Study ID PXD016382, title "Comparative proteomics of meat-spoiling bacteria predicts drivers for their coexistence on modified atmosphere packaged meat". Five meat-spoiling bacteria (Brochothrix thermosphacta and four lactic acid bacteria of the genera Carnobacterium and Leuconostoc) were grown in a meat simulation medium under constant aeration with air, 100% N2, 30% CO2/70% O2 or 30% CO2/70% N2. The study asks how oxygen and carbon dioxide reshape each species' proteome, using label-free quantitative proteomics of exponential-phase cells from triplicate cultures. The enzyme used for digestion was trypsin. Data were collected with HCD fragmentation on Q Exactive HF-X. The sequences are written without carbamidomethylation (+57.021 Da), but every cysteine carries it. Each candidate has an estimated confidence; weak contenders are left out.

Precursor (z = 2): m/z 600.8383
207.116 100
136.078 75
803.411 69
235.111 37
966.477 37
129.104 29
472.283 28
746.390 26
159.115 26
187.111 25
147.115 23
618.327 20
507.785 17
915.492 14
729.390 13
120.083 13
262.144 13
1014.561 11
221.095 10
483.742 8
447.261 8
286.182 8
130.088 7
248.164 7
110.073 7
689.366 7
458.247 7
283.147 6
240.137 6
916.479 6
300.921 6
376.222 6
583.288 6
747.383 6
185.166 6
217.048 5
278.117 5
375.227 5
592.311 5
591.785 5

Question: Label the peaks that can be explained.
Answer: y1-18 at 129.104, y1-17 at 130.088, y1 at 147.115, a2 at 159.115, b2 at 187.111, y2 at 262.144, b3 at 286.182, y3 at 375.227, y8^2+ at 458.247, y4 at 472.283, y9^2+ at 507.785, b7 at 729.390, y8 at 915.492, y9 at 1014.561

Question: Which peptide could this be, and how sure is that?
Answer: SVVAEKDPIDK 99%